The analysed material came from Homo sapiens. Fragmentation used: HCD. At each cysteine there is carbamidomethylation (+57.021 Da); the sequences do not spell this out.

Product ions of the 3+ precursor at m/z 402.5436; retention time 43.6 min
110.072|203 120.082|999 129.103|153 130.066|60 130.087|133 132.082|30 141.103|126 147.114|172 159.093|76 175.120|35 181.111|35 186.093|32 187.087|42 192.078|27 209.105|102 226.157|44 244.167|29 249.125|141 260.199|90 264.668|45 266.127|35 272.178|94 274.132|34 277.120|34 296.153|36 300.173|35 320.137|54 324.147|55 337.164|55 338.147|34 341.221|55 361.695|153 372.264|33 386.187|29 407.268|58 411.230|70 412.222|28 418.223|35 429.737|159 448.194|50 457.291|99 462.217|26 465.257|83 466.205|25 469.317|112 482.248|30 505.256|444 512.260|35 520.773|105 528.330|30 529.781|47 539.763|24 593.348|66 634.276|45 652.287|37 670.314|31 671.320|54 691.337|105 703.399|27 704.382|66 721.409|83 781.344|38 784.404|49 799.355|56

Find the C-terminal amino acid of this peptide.
K, lysine.

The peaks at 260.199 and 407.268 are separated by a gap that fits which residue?
The gap amounts to 147.069; the matching residue is phenylalanine (F) at residue mass 147.068.

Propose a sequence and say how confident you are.
1. FEAHQWFLK | 99%

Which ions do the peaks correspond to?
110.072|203[immonium H] 120.082|999[immonium F] 129.103|153[y1-H2O] 130.066|60[?] 130.087|133[y1-NH3] 132.082|30[?] 141.103|126[?] 147.114|172[y1] 159.093|76[immonium W] 175.120|35[?] 181.111|35[AH-CO internal] 186.093|32[?] 187.087|42[?] 192.078|27[?] 209.105|102[AH internal] 226.157|44[?] 244.167|29[?] 249.125|141[a2] 260.199|90[y2] 264.668|45[?] 266.127|35[HQ internal] 272.178|94[?] 274.132|34[?] 277.120|34[b2] 296.153|36[?] 300.173|35[?] 320.137|54[EAH-H2O internal] 324.147|55[?] 337.164|55[AHQ internal] 338.147|34[EAH internal] 341.221|55[?] 361.695|153[?] 372.264|33[?] 386.187|29[?] 407.268|58[y3] 411.230|70[?] 412.222|28[?] 418.223|35[?] 429.737|159[y6++] 448.194|50[?] 457.291|99[?] 462.217|26[QWF internal] 465.257|83[y7++] 466.205|25[EAHQ internal] 469.317|112[?] 482.248|30[?] 505.256|444[?] 512.260|35[?] 520.773|105[y8-H2O++] 528.330|30[?] 529.781|47[y8++] 539.763|24[?] 593.348|66[y4] 634.276|45[?] 652.287|37[?] 670.314|31[?] 671.320|54[?] 691.337|105[?] 703.399|27[?] 704.382|66[y5-NH3] 721.409|83[y5] 781.344|38[b6-H2O] 784.404|49[?] 799.355|56[b6]

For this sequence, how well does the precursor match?
Referenced to the computed m/z of 402.5416, the error is +5.0 ppm.